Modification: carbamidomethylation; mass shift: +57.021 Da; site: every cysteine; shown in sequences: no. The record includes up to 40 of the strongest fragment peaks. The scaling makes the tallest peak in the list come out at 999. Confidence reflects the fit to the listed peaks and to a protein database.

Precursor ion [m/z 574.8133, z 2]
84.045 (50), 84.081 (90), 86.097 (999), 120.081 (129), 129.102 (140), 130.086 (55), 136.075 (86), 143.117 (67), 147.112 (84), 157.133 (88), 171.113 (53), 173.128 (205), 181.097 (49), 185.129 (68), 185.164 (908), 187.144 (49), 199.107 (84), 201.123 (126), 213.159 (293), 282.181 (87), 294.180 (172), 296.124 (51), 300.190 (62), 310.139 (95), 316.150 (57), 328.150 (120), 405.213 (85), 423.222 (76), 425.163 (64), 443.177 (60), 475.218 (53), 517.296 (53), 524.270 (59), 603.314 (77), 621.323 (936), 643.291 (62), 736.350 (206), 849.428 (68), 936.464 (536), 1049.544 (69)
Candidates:
  VLSIDPTEFK (very high)
Calculated monoisotopic mass: 1147.6125 Da | Precursor mass error: -0.4 ppm | Intensity explained: 91% | Backbone bonds with an ion: 9 of 9 | Order not fixed by the main ion series: none
Fragment matches: {"imm E-H2O": 84.05, "imm K-NH3": 84.08, "imm L/I": 86.10, "imm F": 120.08, "y1-H2O": 129.10, "y1-NH3": 130.09, "y1": 147.11, "int. PT-CO": 171.11, "int. LS-CO": 173.13, "int. PT-H2O": 181.10, "a2": 185.16, "int. PT": 199.11, "int. LS": 201.12, "b2": 213.16, "b3-H2O": 282.18, "y2": 294.18, "b3": 300.19, "int. PTE-H2O": 310.14, "int. SID": 316.15, "int. PTE": 328.15, "y3-H2O": 405.21, "y3": 423.22, "int. DPTE": 443.18, "int. PTEF": 475.22, "y4": 524.27, "y5-H2O": 603.31, "y5": 621.32, "y6": 736.35, "y7": 849.43, "y8": 936.46, "y9": 1049.54}

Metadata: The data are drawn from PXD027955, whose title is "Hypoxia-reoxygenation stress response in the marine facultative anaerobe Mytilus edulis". Taxonomy: Mytilus edulis. Experimental condition: material: digestive gland mitochondria; extract: phosphoprotein enrichment; treatment: hypoxia-reoxygenation (10 min anoxia, 15 min reoxygenation). Protein digestion was performed with trypsin. Data acquired on Q Exactive.